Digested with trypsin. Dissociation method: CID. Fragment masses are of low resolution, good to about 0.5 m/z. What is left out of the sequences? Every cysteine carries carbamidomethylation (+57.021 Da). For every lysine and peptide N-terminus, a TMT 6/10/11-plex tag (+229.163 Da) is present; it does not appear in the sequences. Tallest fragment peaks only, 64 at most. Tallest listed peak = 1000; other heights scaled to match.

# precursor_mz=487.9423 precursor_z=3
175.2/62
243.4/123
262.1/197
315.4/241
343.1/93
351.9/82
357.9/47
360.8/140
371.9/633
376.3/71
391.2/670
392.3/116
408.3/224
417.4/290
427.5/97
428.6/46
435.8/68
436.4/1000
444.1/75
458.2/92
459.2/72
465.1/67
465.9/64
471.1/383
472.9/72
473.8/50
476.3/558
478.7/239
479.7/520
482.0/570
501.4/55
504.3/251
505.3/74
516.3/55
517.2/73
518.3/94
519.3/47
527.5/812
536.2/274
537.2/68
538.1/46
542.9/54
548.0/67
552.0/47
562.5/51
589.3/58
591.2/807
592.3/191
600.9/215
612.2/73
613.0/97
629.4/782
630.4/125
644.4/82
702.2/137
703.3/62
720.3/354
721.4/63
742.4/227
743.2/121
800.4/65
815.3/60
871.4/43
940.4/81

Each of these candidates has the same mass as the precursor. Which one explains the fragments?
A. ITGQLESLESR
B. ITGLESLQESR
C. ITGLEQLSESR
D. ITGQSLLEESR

ITGQLESLESR, choice A.

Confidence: secure
Peak assignments: y1 at 175.2; y2 at 262.1; y3 at 391.2; y4 at 504.3; y5 at 591.2; y6 at 720.3; y6^2 at 360.8; y7^2 at 417.4; b1 at 343.1; b4 at 629.4; b5 at 742.4; b5^2 at 371.9; b6 at 871.4; b6^2 at 436.4; b7^2 at 479.7; b8^2 at 536.2; b9^2 at 600.9; b10^2 at 644.4; y6-H2O^2 at 351.9; y7-H2O^2 at 408.3; b8-H2O^2 at 527.5; prec-H2O^3 at 482.0; y3+i at 392.3; y4+i at 505.3; y5+i at 592.3; b4+i at 630.4; y6+i at 721.4; b5+i at 743.2